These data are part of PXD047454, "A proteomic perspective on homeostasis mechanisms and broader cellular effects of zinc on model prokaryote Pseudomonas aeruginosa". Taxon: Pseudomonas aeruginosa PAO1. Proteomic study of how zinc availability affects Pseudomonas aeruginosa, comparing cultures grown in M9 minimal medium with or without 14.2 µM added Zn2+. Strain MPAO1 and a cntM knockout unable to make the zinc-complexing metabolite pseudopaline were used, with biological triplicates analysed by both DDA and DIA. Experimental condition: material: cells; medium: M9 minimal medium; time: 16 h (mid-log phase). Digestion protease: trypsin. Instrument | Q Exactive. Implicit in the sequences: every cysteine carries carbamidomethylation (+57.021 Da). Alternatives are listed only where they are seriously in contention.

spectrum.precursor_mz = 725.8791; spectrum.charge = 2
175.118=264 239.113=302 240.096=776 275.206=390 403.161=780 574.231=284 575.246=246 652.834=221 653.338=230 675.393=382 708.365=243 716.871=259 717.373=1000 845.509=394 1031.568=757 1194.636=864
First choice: QQYGEGIATEVKK
Confidence in the match: high, 99%
Other contenders: none close
Mods: none | Elemental formula: C63H103N17O22 | Monoisotopic mass: 1449.7464 Da | Precursor error: -1.9 ppm | Matched intensity: 86% | Bond coverage: 6 of 12 | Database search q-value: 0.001 | Organism: Pseudomonas aeruginosa | Precursor neutral mass: 1449.744 Da | Order not fixed by the main ion series: G4-E5, G6-I7, A8-V11
Peak assignments:
175.118=264 [unknown] 239.113=302 [b2-H2O] 240.096=776 [b2-NH3] 275.206=390 [y2] 403.161=780 [b3-NH3] 574.231=284 [unknown] 575.246=246 [unknown] 652.834=221 [b12^2] 653.338=230 [y12-NH3^2] 675.393=382 [y6] 708.365=243 [unknown] 716.871=259 [prec-H2O^2] 717.373=1000 [prec-NH3^2] 845.509=394 [y8] 1031.568=757 [y10] 1194.636=864 [y11]